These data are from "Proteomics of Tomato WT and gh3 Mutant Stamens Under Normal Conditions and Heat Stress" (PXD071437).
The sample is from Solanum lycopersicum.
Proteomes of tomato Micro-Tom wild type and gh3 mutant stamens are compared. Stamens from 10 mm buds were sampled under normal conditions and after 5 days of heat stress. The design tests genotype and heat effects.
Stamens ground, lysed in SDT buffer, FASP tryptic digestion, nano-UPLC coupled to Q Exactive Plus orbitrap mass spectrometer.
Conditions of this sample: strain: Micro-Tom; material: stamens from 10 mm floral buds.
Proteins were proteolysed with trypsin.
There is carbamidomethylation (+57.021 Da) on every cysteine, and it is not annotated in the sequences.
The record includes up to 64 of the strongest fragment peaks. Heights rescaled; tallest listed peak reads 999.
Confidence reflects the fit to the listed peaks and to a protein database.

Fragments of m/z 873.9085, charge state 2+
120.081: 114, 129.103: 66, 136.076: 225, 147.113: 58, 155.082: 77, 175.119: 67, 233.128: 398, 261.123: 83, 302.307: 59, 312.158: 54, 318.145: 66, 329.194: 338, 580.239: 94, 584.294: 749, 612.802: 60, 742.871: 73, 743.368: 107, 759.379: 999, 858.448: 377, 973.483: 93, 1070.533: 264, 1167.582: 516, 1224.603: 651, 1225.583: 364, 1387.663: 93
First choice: FDPYGPPDVPGFEPGR
Probability correct: 99%
Modifications: none | Molecular formula: C82H111N19O24 | Explained intensity: 91% | From protein: PI31 proteasome regulator N-terminal domain-containing protein (A0A3Q7HXZ5) | Precursor neutral mass: 1745.802 Da | Order not fixed by the main ion series: F1-D2, P10-E13, P14-G15
Peak identities: 175.119: y1, 329.194: y3, 759.379: y7, 858.448: y8, 973.483: y9, 1070.533: y10, 1167.582: y11, 584.294: y11++, 1224.603: y12, 612.802: y12++, 1387.663: y13, 742.871: y14++, 580.239: b5, 155.082: int. GP, 233.128: int. PY-CO, 261.123: int. PY, 312.158: int. PDV, 318.145: int. PYG, 120.081: Imm-F, 136.076: Imm-Y, 743.368: y14++ 13C